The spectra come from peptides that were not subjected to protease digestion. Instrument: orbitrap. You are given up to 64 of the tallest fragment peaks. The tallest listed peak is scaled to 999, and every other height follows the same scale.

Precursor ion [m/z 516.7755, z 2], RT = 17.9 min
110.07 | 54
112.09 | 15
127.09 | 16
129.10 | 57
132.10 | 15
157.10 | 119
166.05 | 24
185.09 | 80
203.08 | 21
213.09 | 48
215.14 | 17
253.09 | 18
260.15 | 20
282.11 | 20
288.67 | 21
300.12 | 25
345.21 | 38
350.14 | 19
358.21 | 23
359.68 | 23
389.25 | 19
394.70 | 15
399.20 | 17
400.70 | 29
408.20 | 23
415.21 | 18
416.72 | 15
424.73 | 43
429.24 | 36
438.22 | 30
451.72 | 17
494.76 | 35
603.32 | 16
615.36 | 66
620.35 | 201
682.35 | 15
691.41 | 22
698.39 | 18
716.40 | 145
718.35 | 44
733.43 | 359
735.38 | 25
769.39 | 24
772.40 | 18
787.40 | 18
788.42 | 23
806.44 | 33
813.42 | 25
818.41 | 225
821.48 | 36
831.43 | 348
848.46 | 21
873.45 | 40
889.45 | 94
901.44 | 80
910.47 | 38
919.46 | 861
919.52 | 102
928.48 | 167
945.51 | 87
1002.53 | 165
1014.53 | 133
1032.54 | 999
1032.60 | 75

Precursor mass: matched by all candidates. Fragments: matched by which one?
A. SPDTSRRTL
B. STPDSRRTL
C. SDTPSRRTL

Pick A, SPDTSRRTL. Match counts for b and y ions: 10 for A, 5 for B and 5 for C.

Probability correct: 0.99
Assignments:
112.09,immonium R-NH3
132.10,y1
157.10,a2
185.09,b2
215.14,y2-H2O
282.11,b3-H2O
300.12,b3
358.21,y6-H2O 2+
389.25,y3
400.70,b7 2+
424.73,y7 2+
615.36,y5-NH3
716.40,y6-NH3
733.43,y6
831.43,y7-NH3
848.46,y7
873.45,a8
901.44,b8
928.48,y8-NH3
945.51,y8
1032.54,precursor